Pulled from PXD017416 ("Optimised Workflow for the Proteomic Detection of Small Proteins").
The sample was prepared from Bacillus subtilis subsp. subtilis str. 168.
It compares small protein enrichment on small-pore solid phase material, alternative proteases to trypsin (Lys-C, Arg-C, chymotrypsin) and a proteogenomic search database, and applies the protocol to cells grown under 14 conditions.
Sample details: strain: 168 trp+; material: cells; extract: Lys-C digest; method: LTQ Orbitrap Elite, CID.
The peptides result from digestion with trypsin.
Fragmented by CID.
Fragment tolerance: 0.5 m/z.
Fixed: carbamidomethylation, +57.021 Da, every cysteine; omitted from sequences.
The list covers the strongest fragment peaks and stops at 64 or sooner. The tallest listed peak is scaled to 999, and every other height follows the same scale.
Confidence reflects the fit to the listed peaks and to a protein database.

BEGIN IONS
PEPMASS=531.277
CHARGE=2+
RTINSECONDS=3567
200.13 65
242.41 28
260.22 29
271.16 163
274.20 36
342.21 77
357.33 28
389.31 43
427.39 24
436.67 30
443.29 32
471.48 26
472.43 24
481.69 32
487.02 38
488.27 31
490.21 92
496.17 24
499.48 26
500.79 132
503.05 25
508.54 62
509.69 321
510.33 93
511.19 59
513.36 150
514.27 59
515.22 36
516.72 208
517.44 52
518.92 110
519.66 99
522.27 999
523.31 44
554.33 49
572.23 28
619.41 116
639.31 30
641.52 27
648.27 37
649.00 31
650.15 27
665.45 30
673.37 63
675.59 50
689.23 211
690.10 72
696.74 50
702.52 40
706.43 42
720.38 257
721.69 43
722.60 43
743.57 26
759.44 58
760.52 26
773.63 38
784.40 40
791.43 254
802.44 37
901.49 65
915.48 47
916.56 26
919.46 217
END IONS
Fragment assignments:
260.22	y2 +LK
389.31	y3 +E
490.21	y4 +T
619.41	y5 +E
720.38	y6 +T
791.43	y7 +A
919.46	y9 +GA
200.13	b2 +[+43.0058]-VG
271.16	b3 +A
342.21	b4 +A
443.29	b5 +T
572.23	b6 +E
673.37	b7 +T
802.44	b8 +E
915.48	b9 +L
901.49	y9-H2O
554.33	b6-H2O
784.40	b8-H2O
522.27	parent-H2O^2
916.56	b9 isotope
Best candidate: [+43.0058]-VGAATETELK (confidence 0.85)
Share of listed intensity explained: 50%
Backbone bonds with an ion: 9 of 9
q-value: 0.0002
Source protein: Chaperonin GroEL (groEL, P28598)
Position in protein: 379-388
Protein's organism: Bacillus subtilis
Stretches of unproven order: none